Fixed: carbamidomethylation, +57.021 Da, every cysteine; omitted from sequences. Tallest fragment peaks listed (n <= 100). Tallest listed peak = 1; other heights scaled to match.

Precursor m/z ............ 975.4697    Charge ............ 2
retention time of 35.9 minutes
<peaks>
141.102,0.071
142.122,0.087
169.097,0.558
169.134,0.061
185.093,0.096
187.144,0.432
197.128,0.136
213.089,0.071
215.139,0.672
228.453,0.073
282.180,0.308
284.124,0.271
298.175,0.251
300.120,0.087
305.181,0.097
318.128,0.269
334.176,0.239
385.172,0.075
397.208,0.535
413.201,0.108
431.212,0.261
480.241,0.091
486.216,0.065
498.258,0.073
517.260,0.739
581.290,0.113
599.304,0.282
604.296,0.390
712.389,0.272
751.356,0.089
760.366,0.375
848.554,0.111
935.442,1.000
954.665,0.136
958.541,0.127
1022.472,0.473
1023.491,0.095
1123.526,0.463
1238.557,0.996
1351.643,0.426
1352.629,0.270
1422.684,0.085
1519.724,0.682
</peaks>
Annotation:
ion	m/z
internal-PA-CO	141.102
internal-PA	169.097
internal-SP	185.093
a2	187.144
b2-H2O	197.128
internal-DP	213.089
b2	215.139
internal-PAI	282.180
internal-DPA	284.124
b3-H2O	298.175
internal-SPD	300.120
y3	305.181
internal-TTD	318.128
internal-TDPA	385.172
internal-DPAI	397.208
b4-H2O	413.201
b4	431.212
internal-PAIDT	498.258
y5	517.260
b6-H2O	581.290
b6	599.304
y6	604.296
b7	712.389
y7	751.356
y15++	760.366
y9	935.442
y10	1022.472
y11	1123.526
y12	1238.557
y13	1351.643
y14	1422.684
y15	1519.724
Assignment: ITTDPAIDTSPSFSPDGTK
Confidence: 0.99
Could also be: none found
Mods: none | Calculated mass: 1948.9266 Da | Precursor mass error: -0.9 ppm | Share of listed intensity explained: 89% | Backbone bonds with an ion: 12 of 18 | Measured neutral mass: 1948.925 Da | Residues whose order the peaks leave open: I1-T2, T3-D4, P11-S12, P15-D16, G17-K19

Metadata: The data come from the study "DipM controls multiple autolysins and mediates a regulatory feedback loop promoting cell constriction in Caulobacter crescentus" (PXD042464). Species: Caulobacter vibrioides. Sample conditions: strain: NA1000 derivative; material: cells; extract: anti-FLAG co-immunoprecipitation after formaldehyde crosslinking. Digestion of the proteins employed trypsin. Fragmentation was carried out by HCD, with Q Exactive Plus as the instrument.